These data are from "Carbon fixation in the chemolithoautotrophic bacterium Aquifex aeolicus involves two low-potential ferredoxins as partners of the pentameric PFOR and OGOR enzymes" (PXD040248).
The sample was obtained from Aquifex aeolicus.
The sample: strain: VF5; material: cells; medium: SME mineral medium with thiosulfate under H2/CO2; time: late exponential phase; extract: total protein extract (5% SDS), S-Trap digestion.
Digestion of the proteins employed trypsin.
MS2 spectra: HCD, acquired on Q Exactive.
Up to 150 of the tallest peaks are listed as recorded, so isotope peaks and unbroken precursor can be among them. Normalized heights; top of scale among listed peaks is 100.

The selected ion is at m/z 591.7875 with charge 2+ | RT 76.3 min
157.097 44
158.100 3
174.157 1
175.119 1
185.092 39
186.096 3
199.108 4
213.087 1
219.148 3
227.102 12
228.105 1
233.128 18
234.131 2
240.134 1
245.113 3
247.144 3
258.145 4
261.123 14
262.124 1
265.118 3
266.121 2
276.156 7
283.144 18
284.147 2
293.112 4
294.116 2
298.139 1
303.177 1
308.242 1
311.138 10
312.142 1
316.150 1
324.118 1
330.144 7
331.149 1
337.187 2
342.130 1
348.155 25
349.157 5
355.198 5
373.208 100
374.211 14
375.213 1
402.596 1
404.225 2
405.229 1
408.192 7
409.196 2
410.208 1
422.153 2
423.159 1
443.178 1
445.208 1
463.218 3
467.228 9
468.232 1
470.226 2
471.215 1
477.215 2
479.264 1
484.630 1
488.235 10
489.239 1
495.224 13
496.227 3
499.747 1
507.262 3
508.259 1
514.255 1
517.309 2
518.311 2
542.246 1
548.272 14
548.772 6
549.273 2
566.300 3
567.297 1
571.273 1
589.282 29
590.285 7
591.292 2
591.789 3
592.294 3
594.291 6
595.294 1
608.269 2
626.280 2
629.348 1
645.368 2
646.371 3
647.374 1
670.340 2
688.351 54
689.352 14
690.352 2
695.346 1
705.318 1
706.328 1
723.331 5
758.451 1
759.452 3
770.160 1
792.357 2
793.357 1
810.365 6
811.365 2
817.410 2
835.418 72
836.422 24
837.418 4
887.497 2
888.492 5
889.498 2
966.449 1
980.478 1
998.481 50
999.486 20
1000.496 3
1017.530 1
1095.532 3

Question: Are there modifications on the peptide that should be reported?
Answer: No, none to report.

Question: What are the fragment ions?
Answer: 157.097 a2 | 158.100 a2 iso1 | 185.092 b2 | 186.096 b2 iso1 | 199.108 int. PE-CO | 213.087 int. DP | 219.148 int. FV-CO | 227.102 int. PE | 228.105 int. PE iso1 | 233.128 int. PY-CO | 234.131 int. PY-CO iso1 | 247.144 int. FV | 258.145 y2-H2O | 261.123 int. PY | 262.124 int. PY iso1 | 276.156 y2 | 283.144 int. YF-CO | 284.147 int. YF-CO iso1 | 298.139 int. VTD-H2O | 311.138 int. YF | 312.142 int. YF iso1 | 316.150 int. VTD | 324.118 int. DPE-H2O | 330.144 b3-H2O | 331.149 b3-H2O iso1 | 342.130 int. DPE | 348.155 b3 | 349.157 b3 iso1 | 355.198 y3-H2O | 373.208 y3 | 374.211 y3 iso1 | 375.213 y3 iso2 | 408.192 int. PYF | 409.196 int. PYF iso1 | 410.208 int. YFV | 443.178 int. TDPE | 463.218 int. FVTD | 467.228 a4 | 468.232 a4 iso1 | 470.226 y4-H2O | 477.215 b4-H2O | 488.235 y4 | 489.239 y4 iso1 | 495.224 b4 | 496.227 b4 iso1 | 499.747 y8^2 | 507.262 int. PYFV | 548.272 y9^2 | 548.772 y9^2 iso1 | 549.273 y9^2 iso2 | 566.300 a5 | 571.273 y5-H2O | 589.282 y5 | 590.285 y5 iso1 | 591.292 y5 iso2 | 591.789 p^2 | 592.294 p^2 iso1 | 594.291 b5 | 595.294 b5 iso1 | 670.340 y6-H2O | 688.351 y6 | 689.352 y6 iso1 | 690.352 y6 iso2 | 695.346 b6 | 723.331 int. PYFVTD | 792.357 b7-H2O | 793.357 b7-H2O iso1 | 810.365 b7 | 811.365 b7 iso1 | 817.410 y7-H2O | 835.418 y7 | 836.422 y7 iso1 | 837.418 y7 iso2 | 980.478 y8-H2O | 998.481 y8 | 999.486 y8 iso1 | 1000.496 y8 iso2 | 1095.532 y9

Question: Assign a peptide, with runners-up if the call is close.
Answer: SPYFVTDPEK - very strong

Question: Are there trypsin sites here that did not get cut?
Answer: No.